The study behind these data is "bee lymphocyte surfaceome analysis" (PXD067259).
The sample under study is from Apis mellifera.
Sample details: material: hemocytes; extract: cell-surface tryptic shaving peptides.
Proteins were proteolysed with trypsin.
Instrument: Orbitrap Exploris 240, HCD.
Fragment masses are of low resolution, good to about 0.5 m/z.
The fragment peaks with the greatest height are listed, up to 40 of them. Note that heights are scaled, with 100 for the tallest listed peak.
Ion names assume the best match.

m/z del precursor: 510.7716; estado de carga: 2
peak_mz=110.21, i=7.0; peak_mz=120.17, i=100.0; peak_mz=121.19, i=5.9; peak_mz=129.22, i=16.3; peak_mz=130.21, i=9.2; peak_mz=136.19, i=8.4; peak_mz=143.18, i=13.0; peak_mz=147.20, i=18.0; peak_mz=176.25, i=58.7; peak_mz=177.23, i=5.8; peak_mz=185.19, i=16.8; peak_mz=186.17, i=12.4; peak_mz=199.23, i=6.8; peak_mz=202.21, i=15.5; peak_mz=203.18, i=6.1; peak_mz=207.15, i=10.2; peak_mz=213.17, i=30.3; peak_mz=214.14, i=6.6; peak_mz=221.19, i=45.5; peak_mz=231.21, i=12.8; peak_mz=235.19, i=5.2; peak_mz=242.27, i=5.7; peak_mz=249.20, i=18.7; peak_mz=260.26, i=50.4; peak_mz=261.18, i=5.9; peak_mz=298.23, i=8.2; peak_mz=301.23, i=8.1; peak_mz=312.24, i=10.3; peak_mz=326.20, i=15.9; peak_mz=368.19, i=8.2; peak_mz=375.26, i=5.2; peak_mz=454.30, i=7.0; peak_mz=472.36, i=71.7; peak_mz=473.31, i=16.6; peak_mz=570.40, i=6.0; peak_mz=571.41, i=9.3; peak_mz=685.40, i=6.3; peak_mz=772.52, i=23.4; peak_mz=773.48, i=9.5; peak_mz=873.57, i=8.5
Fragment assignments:
147.20	y1+
260.26	y2+
375.26	y3+
472.36	y4+
571.41	y5+
685.40	y6+
772.52	y7+
873.57	y8+
249.20	b2+
129.22	y1-H2O+
242.27	y2-H2O+
454.30	y4-H2O+
231.21	b2-H2O+
221.19	a2+
473.31	y4+ isotope
773.48	y7+ isotope
Shortlist:
1. FTSNVPDLK (very strong, 99%)
PTMs: none
Elemental formula: C46H73N11O15
Mass error: -0.1 ppm
Bonds covered: 8 of 8
Residues whose order the peaks leave open: none